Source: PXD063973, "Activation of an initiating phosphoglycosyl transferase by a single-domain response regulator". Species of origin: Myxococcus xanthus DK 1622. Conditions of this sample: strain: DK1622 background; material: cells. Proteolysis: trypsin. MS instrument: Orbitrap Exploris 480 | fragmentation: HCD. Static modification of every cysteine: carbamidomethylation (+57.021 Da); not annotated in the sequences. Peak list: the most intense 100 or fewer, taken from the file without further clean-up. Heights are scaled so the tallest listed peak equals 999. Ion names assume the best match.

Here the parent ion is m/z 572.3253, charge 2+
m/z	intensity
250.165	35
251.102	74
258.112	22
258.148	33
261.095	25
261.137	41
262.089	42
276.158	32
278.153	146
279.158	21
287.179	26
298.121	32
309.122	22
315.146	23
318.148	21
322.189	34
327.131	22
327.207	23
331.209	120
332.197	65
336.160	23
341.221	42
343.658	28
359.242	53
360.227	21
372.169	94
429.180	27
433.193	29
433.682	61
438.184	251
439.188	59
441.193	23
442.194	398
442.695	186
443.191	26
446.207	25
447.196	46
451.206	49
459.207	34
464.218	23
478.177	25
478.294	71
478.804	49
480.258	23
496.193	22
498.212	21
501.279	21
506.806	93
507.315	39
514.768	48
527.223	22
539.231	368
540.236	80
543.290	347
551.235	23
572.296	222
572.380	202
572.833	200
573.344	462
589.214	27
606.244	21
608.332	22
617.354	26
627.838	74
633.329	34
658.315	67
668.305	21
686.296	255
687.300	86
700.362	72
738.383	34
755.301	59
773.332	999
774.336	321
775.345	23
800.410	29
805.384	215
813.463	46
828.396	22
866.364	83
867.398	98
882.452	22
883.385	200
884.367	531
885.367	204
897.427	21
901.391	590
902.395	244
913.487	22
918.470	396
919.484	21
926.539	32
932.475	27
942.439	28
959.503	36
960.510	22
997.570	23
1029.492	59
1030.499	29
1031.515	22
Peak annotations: y2 = 276.16, y5 = 617.35, y8++ = 478.29, y9++ = 506.81, y2-H2O = 258.15, b7-NH3 = 738.38
ID: MGPLKDLLEK (confidence 0.90)
Theoretical neutral mass: 1142.6369 Da; Matched intensity: 3%; Bonds covered: 4 of 9; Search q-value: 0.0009; Protein: Signal recognition particle protein (ffh, Q1D2W0); Protein positions: 352-361; Taxon: Myxococcus xanthus
Probable co-eluting peptide: GWQSFTCMK (2+, m/z 572.75): y2 = 278.15, b3 = 372.17, y3 = 438.18, y4 = 539.23, y6 = 773.33, y7 = 901.39